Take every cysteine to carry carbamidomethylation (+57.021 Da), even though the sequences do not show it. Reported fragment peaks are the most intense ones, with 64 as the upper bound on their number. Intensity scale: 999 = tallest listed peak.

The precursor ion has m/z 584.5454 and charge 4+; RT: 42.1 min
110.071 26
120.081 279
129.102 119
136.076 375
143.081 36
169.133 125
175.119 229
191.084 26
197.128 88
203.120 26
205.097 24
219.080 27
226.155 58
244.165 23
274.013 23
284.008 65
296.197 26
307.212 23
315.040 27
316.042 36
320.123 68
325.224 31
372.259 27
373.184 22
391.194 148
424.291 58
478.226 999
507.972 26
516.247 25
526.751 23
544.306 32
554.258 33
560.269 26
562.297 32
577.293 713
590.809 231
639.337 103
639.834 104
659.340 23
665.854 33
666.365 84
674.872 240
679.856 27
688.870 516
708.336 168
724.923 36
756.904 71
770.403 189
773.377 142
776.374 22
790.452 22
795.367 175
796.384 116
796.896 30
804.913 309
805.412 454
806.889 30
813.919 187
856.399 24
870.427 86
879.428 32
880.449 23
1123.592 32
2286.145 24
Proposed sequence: KPVVTFQAHDGPVYSMVSTDR selected as M+1 - probable, 90%
Calculated mass: 2333.1474 Da | Protein: THO complex subunit 6 (THOC6, Q86W42) | Position in protein: 67-87
Fragment matches: 175.119 = y1; 391.194 = y3; 478.226 = y4; 577.293 = y5; 708.336 = y6; 795.367 = y7; 226.155 = b2; 325.224 = b3; 424.291 = b4; 1123.592 = b10; 562.297 = b10^2; 590.809 = b11^2; 639.337 = b12^2; 688.870 = b13^2; 770.403 = b14^2; 813.919 = b15^2; 879.428 = b16^2; 373.184 = y3-H2O; 560.269 = y5-NH3; 307.212 = b3-H2O; 679.856 = b13-H2O^2; 804.913 = b15-H2O^2; 805.412 = b15-NH3^2; 870.427 = b16-H2O^2; 169.133 = int PV-CO; 191.084 = int SM-CO; 197.128 = int PV; 219.080 = int SM; 296.197 = int PVV; 110.071 = imm(H); 120.081 = imm(F); 136.076 = imm(Y); 639.834 = b12^2 13C

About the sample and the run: Sample organism: Homo sapiens. The digestion used trypsin. Method used for fragmentation: HCD.